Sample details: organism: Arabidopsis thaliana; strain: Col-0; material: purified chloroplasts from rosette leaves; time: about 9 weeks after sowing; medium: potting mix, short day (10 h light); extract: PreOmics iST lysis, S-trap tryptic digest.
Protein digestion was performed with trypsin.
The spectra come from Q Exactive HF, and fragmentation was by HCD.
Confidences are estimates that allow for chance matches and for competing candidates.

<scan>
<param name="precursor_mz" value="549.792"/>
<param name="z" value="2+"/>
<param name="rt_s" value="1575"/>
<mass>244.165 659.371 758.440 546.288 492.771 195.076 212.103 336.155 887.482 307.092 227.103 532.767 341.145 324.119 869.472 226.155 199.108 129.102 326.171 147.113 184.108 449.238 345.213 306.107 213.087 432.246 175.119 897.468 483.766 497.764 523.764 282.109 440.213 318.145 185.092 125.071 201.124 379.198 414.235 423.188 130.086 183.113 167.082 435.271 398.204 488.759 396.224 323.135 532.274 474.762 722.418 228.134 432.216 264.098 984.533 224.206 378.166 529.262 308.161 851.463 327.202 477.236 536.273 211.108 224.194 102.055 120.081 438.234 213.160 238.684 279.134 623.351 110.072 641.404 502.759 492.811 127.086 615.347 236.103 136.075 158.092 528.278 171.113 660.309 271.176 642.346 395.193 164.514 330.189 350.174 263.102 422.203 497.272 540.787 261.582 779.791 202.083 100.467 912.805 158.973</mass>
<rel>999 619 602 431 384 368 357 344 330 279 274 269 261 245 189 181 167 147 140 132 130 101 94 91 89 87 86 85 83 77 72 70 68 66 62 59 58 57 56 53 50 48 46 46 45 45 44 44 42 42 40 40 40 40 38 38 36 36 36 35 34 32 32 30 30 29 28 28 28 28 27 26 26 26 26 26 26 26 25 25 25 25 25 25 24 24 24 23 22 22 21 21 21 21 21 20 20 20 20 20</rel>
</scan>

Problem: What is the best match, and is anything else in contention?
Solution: NPEVLNSTPK, almost certain

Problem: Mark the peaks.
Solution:
ion	m/z
immonium E	102.055
y1-H2O	129.102
y1-NH3	130.086
y1	147.113
int(TP-CO)	171.113
a2	184.108
b2-NH3	195.076
int(TP)	199.108
int(NS)	202.083
b2	212.103
int(VL)	213.160
y2-H2O	226.155
int(PE)	227.103
int(LN)	228.134
y2	244.165
int(PEV-H2O)	308.161
b3-H2O	323.135
b3-NH3	324.119
int(PEV)	326.171
y3-H2O	327.202
y6++	330.189
b3	341.145
y3	345.213
y4-H2O	414.235
b4-H2O	422.203
b4-NH3	423.188
y4	432.246
b4	440.213
y9-H2O++	483.766
y9++	492.771
y5-H2O	528.278
y5-NH3	529.262
b5-NH3	536.273
precursor-H2O++	540.787
y5	546.288
y6-NH3	642.346
y6	659.371
y7	758.440
y8-H2O	869.472
y8	887.482
y9	984.533